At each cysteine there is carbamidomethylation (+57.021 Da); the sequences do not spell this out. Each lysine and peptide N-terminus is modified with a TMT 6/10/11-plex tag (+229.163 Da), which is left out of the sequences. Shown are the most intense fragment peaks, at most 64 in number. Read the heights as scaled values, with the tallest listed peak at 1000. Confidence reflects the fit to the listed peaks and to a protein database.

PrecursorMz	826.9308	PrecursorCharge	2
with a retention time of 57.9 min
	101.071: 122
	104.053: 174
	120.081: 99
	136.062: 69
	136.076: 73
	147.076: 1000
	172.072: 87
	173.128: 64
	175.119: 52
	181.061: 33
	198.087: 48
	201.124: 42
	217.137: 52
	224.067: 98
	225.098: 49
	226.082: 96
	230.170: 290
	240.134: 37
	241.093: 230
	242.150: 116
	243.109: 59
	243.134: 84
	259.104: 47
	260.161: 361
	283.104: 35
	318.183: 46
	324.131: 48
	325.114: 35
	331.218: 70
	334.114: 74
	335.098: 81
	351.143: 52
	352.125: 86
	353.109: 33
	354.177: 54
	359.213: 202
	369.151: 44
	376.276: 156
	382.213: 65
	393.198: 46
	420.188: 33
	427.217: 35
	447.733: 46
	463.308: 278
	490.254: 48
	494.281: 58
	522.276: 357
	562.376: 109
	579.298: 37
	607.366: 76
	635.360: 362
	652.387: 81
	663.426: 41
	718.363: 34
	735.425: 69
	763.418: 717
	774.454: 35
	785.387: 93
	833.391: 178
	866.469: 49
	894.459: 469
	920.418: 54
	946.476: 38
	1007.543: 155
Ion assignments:
m/z 101.071: immonium Q
m/z 104.053: immonium M
m/z 136.076: immonium Y
m/z 147.076: y(1)
m/z 172.072: internal NG
m/z 173.128: internal SL-CO
m/z 201.124: internal SL
m/z 230.170: tag ion
m/z 241.093: internal NGS-H2O
m/z 242.150: y(2)-H2O
m/z 243.109: internal QN
m/z 243.134: y(2)-NH3
m/z 259.104: internal NGS
m/z 260.161: y(2)
m/z 331.218: a(1)
m/z 359.213: b(1)
m/z 494.281: a(2)
m/z 522.276: b(2)
m/z 607.366: a(3)
m/z 635.360: b(3)
m/z 735.425: a(4)
m/z 763.418: b(4)
m/z 866.469: a(5)
m/z 894.459: b(5)
m/z 1007.543: b(6)
Rank 1: EYLQMLQNGSLQ, probability 99%
Molecular formula: C69[13C]4H118N17[15N]O23S
Monoisotopic mass: 1651.8442 Da
Precursor mass error: +1.7 ppm
Share of listed intensity explained: 67%
Bonds covered: 8 of 11
Source protein: Cysteine--tRNA ligase, cytoplasmic (Cars1, Q9ER72)
Position in protein: 820-831
Precursor neutral mass: 1651.847 Da
Order not fixed by the main ion series: Q7-S10

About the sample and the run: Organism of origin: Mus musculus. The sample: strain: C57BL/6 background; material: tibialis anterior muscle; health: mixed: healthy and Duchenne muscular dystrophy models; multiplexed genotypes: wild type, mdx, mdx52 (3 mice each); fraction: IEF fraction 10. Digestion enzyme: trypsin. Tandem mass spectra were obtained on Q Exactive by means of HCD fragmentation.